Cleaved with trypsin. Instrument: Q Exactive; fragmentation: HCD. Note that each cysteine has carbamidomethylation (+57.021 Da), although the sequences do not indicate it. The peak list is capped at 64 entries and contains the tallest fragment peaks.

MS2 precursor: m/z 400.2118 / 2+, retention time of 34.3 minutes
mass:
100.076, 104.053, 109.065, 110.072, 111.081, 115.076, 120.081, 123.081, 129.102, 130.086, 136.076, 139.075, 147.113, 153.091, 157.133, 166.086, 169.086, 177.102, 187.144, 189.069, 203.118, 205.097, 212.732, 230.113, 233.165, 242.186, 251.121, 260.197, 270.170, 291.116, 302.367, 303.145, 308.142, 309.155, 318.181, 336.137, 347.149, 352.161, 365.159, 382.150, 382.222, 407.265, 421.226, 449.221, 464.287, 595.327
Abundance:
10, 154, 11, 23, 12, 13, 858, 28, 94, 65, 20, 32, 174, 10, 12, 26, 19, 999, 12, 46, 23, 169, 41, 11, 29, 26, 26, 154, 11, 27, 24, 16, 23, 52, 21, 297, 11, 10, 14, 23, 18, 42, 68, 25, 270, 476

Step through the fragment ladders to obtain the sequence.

The precursor appears at m/z 400.2118 with charge 2+; its neutral mass is 798.409 Da.

y ions read from the C-terminal end; the starting point is water plus a proton (19.018):
y1 147.113: +128.095 = K
y2 260.197: +113.084 = L/I
y3 407.265: +147.068 = F
y4 464.287: +57.022 = G
y5 595.327: +131.040 = M
Between the last y ion and the whole peptide (MH+): 204.09 = a gap that may be F + G (this step gives no order)

The b ladder begins at 1.007 (a proton) and is read from the N-terminus:
b2 205.097: +204.090 = a gap that may be F + G (this step gives no order)
b3 336.137: +131.040 = M

Putting the steps together: [204.090]MGFLK. This is not a full sequence. L stands for leucine or isoleucine, which have the same mass.

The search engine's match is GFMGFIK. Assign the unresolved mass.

GF weighs 204.090, for the gap of 204.090.
The peptide's calculated mass is 798.410 Da.

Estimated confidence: very strong
Annotation:
104.053,imm(M)
120.081,imm(F)
129.102,y1-H2O
130.086,y1-NH3
147.113,y1
177.102,a2
189.069,internal-MG
205.097,b2
242.186,y2-H2O
260.197,y2
308.142,a3
318.181,internal-GFI
336.137,b3
407.265,y3
449.221,internal-MGFI
464.287,y4
595.327,y5